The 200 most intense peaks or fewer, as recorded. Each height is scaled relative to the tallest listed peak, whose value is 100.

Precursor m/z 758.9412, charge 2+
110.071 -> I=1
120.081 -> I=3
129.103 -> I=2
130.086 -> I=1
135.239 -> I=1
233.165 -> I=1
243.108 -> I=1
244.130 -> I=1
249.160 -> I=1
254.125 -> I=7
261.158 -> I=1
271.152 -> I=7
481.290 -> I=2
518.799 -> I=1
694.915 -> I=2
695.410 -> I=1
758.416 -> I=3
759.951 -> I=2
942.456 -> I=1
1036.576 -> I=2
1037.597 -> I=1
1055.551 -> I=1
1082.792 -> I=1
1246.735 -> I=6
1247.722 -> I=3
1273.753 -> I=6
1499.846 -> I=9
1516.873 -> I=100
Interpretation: NRPIPPPFVVRPQ
Match confidence: probable, 85%
Elemental formula: C71H113N21O16; Calculated monoisotopic mass: 1515.8674 Da; Precursor mass error: +0.3 ppm; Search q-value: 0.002; Protein: Uncharacterized protein (NEMVEDRAFT_v1g244734, A7SEN9); Protein positions: 312-324; Protein's organism: Nematostella vectensis; Observed mass: 1515.868 Da
Annotation: 120.081 -> imm. F | 244.130 -> y2 | 254.125 -> b2-NH3 | 271.152 -> b2 | 481.290 -> b4 | 518.799 -> y9++ | 1246.735 -> y11 | 1273.753 -> b11 | 1516.873 -> precursor

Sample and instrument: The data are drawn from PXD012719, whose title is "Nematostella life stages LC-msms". Organism of origin: Nematostella vectensis. Proteins were cut into peptides with trypsin. Spectra were acquired on Q Exactive. These are deconvoluted peaks, so an ion of higher charge, the precursor included, can appear at its 1+ m/z.